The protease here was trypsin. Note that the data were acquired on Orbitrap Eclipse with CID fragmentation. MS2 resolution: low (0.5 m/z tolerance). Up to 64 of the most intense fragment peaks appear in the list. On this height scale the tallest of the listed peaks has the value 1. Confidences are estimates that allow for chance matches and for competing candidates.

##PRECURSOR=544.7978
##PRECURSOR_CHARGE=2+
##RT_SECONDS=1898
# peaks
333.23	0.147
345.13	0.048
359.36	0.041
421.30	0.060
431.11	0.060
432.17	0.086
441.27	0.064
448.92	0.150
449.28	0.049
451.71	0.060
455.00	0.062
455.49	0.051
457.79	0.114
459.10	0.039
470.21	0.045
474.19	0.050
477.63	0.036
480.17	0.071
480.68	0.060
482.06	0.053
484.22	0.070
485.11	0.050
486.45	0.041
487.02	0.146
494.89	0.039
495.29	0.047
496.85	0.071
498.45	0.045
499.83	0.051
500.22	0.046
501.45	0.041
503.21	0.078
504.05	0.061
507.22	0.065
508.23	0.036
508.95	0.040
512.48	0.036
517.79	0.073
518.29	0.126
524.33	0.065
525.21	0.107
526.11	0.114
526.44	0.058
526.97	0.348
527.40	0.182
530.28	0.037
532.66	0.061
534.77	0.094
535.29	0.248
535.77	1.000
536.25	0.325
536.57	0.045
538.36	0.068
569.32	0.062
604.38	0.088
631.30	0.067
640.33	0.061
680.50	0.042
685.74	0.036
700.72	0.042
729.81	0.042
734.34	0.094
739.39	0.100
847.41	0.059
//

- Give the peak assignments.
  * 333.23 = y3
* 432.17 = y4
* 503.21 = y5
* 535.77 = prec-H2O^2
* 631.30 = y7
* 640.33 = b7-NH3
* 734.34 = y8
* 739.39 = b8-NH3
* 847.41 = y9

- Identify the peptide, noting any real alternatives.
  QLLCGAAVGTR, 0.99

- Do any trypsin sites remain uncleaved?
  Zero.

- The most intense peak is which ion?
  At m/z 535.77: prec-H2O^2, corresponding to the whole peptide after loss of water.